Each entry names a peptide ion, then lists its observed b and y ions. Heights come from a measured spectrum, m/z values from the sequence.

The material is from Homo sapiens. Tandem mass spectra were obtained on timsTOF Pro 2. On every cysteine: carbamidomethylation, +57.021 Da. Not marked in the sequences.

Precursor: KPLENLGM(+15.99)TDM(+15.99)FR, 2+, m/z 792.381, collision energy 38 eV
226.155 303 b2
339.239 401 b3
468.282 473 b4
469.223 196 y3
582.325 999 b5
584.250 518 y4
685.297 223 y5
695.409 107 b6
889.354 116 y7
899.466 589 b8
1002.438 348 y8
1115.540 598 b10
1116.481 205 y9
1245.524 348 y10
1358.608 464 y11
1455.661 89 y12

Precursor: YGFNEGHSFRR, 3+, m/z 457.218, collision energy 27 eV
221.092 287 b2
351.693 100 y5++
368.160 56 b3
380.204 226 y6++
444.725 156 y7++
501.747 291 y8++
565.320 100 y4
575.281 191 y9++
603.792 999 y10++
702.379 404 y5
759.401 100 y6

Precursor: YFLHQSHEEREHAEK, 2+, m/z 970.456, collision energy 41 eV
347.193 820 y3
484.251 999 y4
898.438 149 y7
1171.517 835 b9
1379.630 149 y11
1516.689 194 y12

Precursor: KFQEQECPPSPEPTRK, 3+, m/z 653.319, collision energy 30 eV
251.161 76 y4++
276.171 51 b2
331.169 175 b5++
364.208 115 y6++
395.690 246 b6++
404.229 27 b3
407.725 76 y7++
456.251 76 y8++
475.705 207 b7++
501.314 295 y4
504.777 999 y9++
524.232 117 b8++
533.272 229 b4
572.758 205 b9++
584.793 115 y10++
616.274 107 b10++
630.357 110 y5
649.314 95 y11++
661.330 185 b5
664.801 61 b11++
713.343 141 y12++
727.410 714 y6
729.322 51 b12++
790.373 210 b6
814.442 144 y7
841.894 127 y14++
906.423 266 b15++
911.495 270 y8
915.428 190 y15++
950.404 278 b7
1008.547 115 y9
1047.456 63 b8
1168.578 32 y10
1231.541 129 b10
1554.722 54 y13

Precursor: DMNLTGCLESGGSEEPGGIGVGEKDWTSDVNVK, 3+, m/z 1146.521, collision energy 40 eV
361.118 263 b3
459.293 252 y4
474.202 515 b4
575.249 547 b5
689.336 673 y12++
767.381 294 y14++
792.302 116 b7
905.386 231 b8
929.471 641 y18++
948.479 252 y8
1034.428 126 b9
1121.460 273 b10
1159.051 999 y23++
1202.567 105 y24++
1235.503 116 b12
1267.088 347 y25++
1322.535 242 b13
1323.630 452 y26++
1338.581 715 b26++
1432.156 242 y28++
1482.680 221 y29++
1539.669 137 b30++

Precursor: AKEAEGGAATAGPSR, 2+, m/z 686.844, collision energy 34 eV
329.182 999 b3
588.310 175 y6
787.406 421 y9
844.427 614 y10
1173.549 228 y13

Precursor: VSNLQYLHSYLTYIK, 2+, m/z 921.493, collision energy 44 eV
260.197 347 y2
301.151 186 b3
414.235 517 b4
423.260 212 y3
524.308 737 y4
542.293 999 b5
637.392 449 y5
705.357 364 b6
800.455 440 y6
887.487 339 y7
955.500 305 b8
1024.546 508 y8
1042.532 322 b9
1137.630 593 y9
1205.595 381 b10
1300.694 288 y10
1318.679 347 b11
1419.727 85 b12
1428.752 245 y11
1582.790 186 b13